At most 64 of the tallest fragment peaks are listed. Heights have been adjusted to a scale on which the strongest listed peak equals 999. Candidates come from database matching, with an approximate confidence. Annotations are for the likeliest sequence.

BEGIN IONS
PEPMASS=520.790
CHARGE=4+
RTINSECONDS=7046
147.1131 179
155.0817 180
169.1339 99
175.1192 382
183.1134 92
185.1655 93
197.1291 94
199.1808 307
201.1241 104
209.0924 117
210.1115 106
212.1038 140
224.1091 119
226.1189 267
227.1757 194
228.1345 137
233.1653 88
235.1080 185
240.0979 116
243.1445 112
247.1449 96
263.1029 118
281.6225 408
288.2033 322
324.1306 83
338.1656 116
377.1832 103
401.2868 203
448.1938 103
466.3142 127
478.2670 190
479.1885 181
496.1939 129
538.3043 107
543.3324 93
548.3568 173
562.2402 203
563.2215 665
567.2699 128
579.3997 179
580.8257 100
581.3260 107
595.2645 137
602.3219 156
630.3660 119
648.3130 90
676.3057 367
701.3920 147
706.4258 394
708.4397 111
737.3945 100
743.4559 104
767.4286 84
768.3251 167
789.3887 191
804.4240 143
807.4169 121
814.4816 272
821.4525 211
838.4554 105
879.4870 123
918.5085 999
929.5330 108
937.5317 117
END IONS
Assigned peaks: 175.1192 is y1 | 288.2033 is y2 | 401.2868 is y3 | 548.3568 is y4 | 706.4258 is y6 | 821.4525 is y7 | 918.5085 is y8 | 580.8257 is y10++ | 581.3260 is b10++ | 804.4240 is y7-NH3 | 240.0979 is b2-NH3 | 448.1938 is b4-NH3 | 224.1091 is b4-H2O++ | 562.2402 is b5-H2O | 563.2215 is b5-NH3 | 281.6225 is b5-H2O++ | 676.3057 is b6-NH3 | 338.1656 is b6-H2O++ | 789.3887 is b7-NH3 | 199.1808 is int(LL-CO) | 227.1757 is int(LL) | 228.1345 is int(IN) | 243.1445 is int(NK) | 324.1306 is int(AHD)
Best match: QQAHDLLINKPDGTFLLR at M+1
Probability correct: 90%
PTMs: none; Chemical formula: C93H151N27O27; Share of listed intensity explained: 54%; Residues whose order the peaks leave open: Q1-I8, N9-K10, G13-T14

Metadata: Organism: Homo sapiens. Recorded for this sample: material: colon mucosa biopsy (sigmoid); clinical group: healthy control; method: nanoLC C18, Q Exactive Plus, positive DDA, label-free. The protein sample was treated with trypsin for digestion. The technique used to fragment the peptides was HCD.